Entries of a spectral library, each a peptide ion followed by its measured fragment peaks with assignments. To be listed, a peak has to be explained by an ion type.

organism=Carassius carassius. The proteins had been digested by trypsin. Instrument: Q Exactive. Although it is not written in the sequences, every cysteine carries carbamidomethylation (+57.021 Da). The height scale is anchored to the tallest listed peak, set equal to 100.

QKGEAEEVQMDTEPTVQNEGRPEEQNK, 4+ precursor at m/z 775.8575
228.134|2 [internal VQ]
500.243|1 [b9²⁺]
664.802|2 [y11²⁺]
727.325|2 [y6-NH3]
744.346|3 [y6]
754.325|4 [b7-H2O]
764.867|2 [y13²⁺]
772.349|6 [b7]
853.407|3 [b8-H2O]
854.395|3 [b8-NH3]
871.415|5 [b8]
877.912|1 [y15²⁺]
957.477|1 [y8]
977.453|1 [y17-NH3²⁺]
999.472|5 [b9]
1086.526|1 [y9]
1200.568|1 [y10]
1311.595|1 [y11-NH3]
1328.624|1 [y11]
1427.680|5 [y12]
1607.759|7 [y14-H2O]
1625.786|100 [y14]
1736.804|5 [y15-H2O]
1855.866|16 [y16]
1970.905|16 [y17]
2211.977|6 [y19-H2O]
Confidence in the match: near certain